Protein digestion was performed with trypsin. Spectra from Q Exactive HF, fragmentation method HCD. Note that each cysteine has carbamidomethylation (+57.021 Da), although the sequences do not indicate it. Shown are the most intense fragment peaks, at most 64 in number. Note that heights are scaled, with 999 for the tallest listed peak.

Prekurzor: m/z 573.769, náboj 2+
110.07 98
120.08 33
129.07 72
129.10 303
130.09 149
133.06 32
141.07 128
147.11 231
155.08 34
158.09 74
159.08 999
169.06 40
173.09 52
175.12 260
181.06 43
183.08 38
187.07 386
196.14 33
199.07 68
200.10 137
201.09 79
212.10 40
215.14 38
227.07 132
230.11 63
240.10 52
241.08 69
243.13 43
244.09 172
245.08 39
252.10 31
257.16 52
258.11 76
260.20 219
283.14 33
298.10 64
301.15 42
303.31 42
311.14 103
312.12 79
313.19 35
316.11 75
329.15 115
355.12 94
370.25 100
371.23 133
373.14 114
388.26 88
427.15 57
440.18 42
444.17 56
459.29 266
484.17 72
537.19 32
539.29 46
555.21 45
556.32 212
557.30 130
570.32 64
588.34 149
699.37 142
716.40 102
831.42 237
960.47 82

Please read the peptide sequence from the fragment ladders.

Charge 2+ and m/z 573.769 put the neutral mass of the precursor at 1145.523 Da.

y ladder (C-terminus first), start = water + proton (19.018):
y1 147.11: +128.09 = K
y2 260.20: +113.09 = L/I
y3 388.26: +128.06 = Q
y4 459.29: +71.03 = A
y5 588.34: +129.05 = E
y6 716.40: +128.06 = Q
y7 831.42: +115.02 = D
y8 960.47: +129.05 = E
Delta mass, final y ion to intact peptide (MH+): 186.06 = a gap that fits W, or A + D, or E + G (order open)

b fragments, read from the N-terminus, starting with one proton (1.007):
b ion 187.07: +186.06 = a gap that fits W, or A + D, or E + G (order open)
b ion 316.11: +129.04 = E

That gives (186.06 Da)EDQEAQLK; these steps do not settle the rest. Mass does not tell L from I, so L stands for either.

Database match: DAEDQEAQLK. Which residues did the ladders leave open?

DA accounts for the 186.06 gap (calc. 186.064).
Peptide mass: 1145.520 Da (calculated).

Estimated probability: 99%
Peaks accounted for: 147.11 (y1), 260.20 (y2), 388.26 (y3), 459.29 (y4), 588.34 (y5), 716.40 (y6), 831.42 (y7), 960.47 (y8), 187.07 (b2), 316.11 (b3), 129.10 (y1-H2O), 130.09 (y1-NH3), 370.25 (y3-H2O), 371.23 (y3-NH3), 570.32 (y5-H2O), 699.37 (y6-NH3), 169.06 (b2-H2O), 298.10 (b3-H2O), 159.08 (a2), 173.09 (internal-AE-CO), 183.08 (internal-AE-H2O), 200.10 (internal-AQ), 201.09 (internal-AE), 227.07 (internal-ED-H2O), 230.11 (internal-QE-CO), 240.10 (internal-QE-H2O), 244.09 (internal-DQ), 245.08 (internal-ED), 258.11 (internal-QE), 311.14 (internal-QEA-H2O), 313.19 (internal-AQL), 329.15 (internal-QEA), 355.12 (internal-EDQ-H2O), 373.14 (internal-EDQ), 444.17 (internal-AEDQ)